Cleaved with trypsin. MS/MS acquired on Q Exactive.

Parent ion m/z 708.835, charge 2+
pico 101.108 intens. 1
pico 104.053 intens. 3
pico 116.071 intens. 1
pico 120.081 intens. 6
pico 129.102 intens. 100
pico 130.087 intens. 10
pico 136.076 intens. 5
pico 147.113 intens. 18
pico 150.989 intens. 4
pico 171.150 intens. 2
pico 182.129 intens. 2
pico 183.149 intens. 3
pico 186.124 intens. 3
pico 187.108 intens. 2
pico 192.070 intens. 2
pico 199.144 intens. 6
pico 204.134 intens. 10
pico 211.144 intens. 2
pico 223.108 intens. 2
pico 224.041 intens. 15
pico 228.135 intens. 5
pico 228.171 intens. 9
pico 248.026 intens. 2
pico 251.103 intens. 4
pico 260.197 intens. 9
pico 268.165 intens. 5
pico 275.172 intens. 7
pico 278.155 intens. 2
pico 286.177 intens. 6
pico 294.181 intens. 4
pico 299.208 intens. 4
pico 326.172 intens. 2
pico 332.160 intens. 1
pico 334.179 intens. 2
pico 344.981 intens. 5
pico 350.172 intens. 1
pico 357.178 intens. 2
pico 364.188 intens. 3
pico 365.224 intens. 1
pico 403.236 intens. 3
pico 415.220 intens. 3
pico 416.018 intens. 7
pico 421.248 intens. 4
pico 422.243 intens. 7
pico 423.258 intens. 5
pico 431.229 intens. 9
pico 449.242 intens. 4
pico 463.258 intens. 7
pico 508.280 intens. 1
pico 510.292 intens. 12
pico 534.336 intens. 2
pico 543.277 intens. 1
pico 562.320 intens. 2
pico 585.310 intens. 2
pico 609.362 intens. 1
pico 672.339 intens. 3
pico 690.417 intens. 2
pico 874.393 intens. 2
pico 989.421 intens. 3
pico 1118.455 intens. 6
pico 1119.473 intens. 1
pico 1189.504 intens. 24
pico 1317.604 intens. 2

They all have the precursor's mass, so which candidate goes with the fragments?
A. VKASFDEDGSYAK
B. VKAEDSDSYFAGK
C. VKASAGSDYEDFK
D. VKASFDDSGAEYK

B, which is VKAEDSDSYFAGK.

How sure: 99%
Identified fragments:
101.108: immonium K
120.081: immonium F
129.102: y1-H2O
130.087: y1-NH3
136.076: immonium Y
147.113: y1
186.124: y2-H2O
187.108: y2-NH3
204.134: y2
211.144: b2-NH3
228.171: b2
275.172: y3
299.208: b3
422.243: y4
543.277: b5
585.310: y5
672.339: y6
874.393: y8
989.421: y9
1118.455: y10
1189.504: y11
1317.604: y12